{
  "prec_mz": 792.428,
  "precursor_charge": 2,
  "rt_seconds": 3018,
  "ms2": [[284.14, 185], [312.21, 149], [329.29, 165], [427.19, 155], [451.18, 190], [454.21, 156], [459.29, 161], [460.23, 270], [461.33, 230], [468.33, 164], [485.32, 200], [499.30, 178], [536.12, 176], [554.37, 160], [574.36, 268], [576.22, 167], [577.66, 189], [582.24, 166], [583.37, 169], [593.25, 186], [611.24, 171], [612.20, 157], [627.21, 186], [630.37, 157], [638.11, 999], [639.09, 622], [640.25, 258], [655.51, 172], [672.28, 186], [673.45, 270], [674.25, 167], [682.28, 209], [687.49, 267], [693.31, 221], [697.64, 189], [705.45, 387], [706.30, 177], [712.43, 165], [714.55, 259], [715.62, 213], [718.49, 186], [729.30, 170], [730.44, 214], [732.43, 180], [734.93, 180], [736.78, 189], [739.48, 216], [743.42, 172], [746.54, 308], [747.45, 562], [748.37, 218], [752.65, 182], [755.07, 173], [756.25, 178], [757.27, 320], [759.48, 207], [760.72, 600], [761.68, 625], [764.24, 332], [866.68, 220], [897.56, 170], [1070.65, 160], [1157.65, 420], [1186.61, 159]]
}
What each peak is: none
First choice: none found

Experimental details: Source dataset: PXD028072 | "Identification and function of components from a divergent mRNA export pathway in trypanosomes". The sample was taken from Trypanosoma cruzi Dm28c. Sample conditions: strain: Dm28c; treatment: pull-down bait TceIF4AIII. Proteins were subjected to digestion with trypsin. The peptides were measured on LTQ Orbitrap XL ETD. Low-resolution MS/MS; allow 0.5 m/z on fragment masses.